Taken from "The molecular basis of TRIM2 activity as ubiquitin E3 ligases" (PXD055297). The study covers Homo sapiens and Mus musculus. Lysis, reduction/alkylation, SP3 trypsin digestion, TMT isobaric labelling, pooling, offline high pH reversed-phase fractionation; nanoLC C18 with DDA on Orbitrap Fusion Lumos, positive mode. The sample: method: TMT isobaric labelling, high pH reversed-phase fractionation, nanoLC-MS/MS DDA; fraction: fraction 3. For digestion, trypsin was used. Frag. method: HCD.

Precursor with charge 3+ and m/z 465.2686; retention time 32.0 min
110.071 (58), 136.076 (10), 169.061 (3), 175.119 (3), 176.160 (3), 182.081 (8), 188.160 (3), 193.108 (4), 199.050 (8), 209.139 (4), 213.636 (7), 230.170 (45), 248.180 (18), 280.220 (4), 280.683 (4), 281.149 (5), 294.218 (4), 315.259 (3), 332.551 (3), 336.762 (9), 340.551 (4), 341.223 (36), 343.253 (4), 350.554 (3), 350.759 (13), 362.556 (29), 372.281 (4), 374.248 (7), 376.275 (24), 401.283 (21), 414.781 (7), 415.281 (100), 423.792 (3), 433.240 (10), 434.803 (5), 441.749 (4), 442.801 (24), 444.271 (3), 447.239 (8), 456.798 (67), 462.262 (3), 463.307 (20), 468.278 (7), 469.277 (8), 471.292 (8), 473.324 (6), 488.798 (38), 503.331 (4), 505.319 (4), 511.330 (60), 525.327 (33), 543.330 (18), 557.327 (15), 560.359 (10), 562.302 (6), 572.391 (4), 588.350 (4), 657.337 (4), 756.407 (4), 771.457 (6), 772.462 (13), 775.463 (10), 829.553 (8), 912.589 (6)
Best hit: [+229.1629]-K[+229.1629]LEM[+15.9949]HVY
ID confidence: secure
Modified residues: a TMT 6/10/11-plex tag on the N-terminus, a TMT 6/10/11-plex tag on K1 and oxidation on M4
Bonds covered: 6 of 6
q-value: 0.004
Precursor neutral mass: 1392.784 Da
Order not fixed by the main ion series: none
Peak identities: 110.071 = immonium H, 136.076 = immonium Y, 182.081 = y1, 230.170 = intact tag, 281.149 = y2, 294.218 = b1^2, 350.759 = b2^2, 415.281 = b3^2, 488.798 = b4^2, 557.327 = b5^2, 829.553 = b3, 912.589 = b4-CH4SO